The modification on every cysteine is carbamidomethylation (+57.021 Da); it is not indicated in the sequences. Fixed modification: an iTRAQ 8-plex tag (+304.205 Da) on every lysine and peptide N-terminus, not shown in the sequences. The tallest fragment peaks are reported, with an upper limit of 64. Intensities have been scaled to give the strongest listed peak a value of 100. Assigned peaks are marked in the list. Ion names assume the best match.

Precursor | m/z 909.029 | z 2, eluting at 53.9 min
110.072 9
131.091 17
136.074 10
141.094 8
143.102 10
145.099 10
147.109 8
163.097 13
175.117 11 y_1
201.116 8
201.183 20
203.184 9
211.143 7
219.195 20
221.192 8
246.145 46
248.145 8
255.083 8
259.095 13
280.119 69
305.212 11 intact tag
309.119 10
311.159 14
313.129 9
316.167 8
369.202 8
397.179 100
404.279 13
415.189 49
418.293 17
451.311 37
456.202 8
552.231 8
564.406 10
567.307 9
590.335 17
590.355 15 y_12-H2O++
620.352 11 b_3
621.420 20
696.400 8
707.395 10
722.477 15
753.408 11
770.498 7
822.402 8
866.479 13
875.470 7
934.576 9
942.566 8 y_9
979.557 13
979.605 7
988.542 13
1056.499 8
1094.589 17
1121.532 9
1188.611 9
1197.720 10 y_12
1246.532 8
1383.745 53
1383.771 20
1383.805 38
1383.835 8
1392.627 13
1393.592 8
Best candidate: SVEALATAALVQAIR
Match confidence: favoured
Observed mass: 1816.043 Da

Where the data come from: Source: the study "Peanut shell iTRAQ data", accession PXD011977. Organism(s): Arachis hypogaea. Conditions of this sample: run type: fraction series; material: shell; extract: high-pH reversed-phase peptide fraction; itraq channels: mixed treatment conditions. Cleavage enzyme: trypsin. Which instrument? TripleTOF 5600.